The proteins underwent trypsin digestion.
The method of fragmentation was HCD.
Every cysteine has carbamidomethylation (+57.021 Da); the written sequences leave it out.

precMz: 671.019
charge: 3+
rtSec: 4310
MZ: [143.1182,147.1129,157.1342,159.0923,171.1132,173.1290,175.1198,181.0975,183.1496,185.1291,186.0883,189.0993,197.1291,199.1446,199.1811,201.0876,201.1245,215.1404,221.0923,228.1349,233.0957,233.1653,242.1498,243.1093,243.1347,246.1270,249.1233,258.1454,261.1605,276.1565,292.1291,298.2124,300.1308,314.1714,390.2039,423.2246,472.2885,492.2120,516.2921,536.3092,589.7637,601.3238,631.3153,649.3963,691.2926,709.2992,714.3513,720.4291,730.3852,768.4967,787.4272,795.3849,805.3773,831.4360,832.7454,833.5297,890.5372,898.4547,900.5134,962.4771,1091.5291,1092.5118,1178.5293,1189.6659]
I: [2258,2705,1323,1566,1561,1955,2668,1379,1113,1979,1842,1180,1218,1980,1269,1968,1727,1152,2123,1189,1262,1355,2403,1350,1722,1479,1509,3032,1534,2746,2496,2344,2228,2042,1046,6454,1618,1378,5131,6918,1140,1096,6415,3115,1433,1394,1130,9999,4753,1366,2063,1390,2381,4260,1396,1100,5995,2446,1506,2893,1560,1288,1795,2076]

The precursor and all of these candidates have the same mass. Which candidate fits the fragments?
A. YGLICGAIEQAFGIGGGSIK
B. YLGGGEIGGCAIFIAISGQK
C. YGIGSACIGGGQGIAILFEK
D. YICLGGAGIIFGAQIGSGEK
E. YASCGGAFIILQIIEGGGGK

Pick C, YGIGSACIGGGQGIAILFEK. Ion matches (b and y): 2 for A, 1 for B, 11 for C, 2 for D and 2 for E.

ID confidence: very strong
Ions assigned: y(1) = 147.11 | y(2) = 276.16 | y(3) = 423.22 | y(4) = 536.31 | y(5) = 649.40 | y(6) = 720.43 | y(8) = 890.54 | y(12) = 1189.67 | b(2) = 221.09 | b(7) = 709.30 | b(13) = 1178.53 | y(2)-18 = 258.15 | b(7)-18 = 691.29 | int. GIG = 228.13 | int. GIA = 242.15 | int. GGQ = 243.11 | int. IAI = 298.21 | int. GGGQ = 300.13 | int. LFE = 390.20